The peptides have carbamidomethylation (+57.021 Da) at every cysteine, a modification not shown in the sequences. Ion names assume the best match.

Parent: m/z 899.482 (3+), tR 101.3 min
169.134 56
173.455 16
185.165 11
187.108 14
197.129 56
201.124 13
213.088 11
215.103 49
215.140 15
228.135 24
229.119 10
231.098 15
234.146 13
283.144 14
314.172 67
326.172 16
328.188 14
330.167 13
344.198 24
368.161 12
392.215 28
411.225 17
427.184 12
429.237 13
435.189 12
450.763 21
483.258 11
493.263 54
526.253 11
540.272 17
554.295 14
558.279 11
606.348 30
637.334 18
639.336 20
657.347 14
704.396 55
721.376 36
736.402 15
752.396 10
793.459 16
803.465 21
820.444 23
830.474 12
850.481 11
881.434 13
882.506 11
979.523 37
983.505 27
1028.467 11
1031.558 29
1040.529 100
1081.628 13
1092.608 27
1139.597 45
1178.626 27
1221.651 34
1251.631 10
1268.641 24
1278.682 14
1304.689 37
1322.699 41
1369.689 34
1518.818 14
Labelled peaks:
704.396	y7
803.465	y8
450.763	y9²⁺
1031.558	y10
1178.626	y11
228.135	b3
793.459	b8
850.481	b9
979.523	b10
1092.608	b11
1221.651	b12
1322.699	b13
1518.818	b15
201.124	y4-NH3²⁺
882.506	y9-H2O
1304.689	b13-H2O
344.198	internal PVF
483.258	internal PVGTQ
554.295	internal PVGTQA
Ranked matches: {"AGVITTLHGEIETPVFMPVGTQATVK": "90%"}
Cleavages seen: 12 of 25; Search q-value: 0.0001; Protein: Queuine tRNA-ribosyltransferase (tgt, Q8RDN0); Location: 18-43; Residues whose order the peaks leave open: A1-V3, I4-H8, P14-V15, G20-K26
Looks chimeric with: VDVLTEVGYVDITGTSK (2+, m/z 898.47): b2 215.103, y2 234.146, b3 314.172, y4 392.215, y5 493.263, y6 606.348, b6 657.347, y7 721.376, y8 820.444, y9 983.505, y10 1040.529, y11 1139.597, y12 1268.641, y13 1369.689

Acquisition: The material is from Fusobacterium nucleatum subsp. nucleatum ATCC 23726. Recorded for this sample: strain: ATCC 23726; material: cells; genome: NZ_CP028109.1. The protease used was trypsin. Fragment spectra were generated by HCD and measured on Orbitrap Fusion.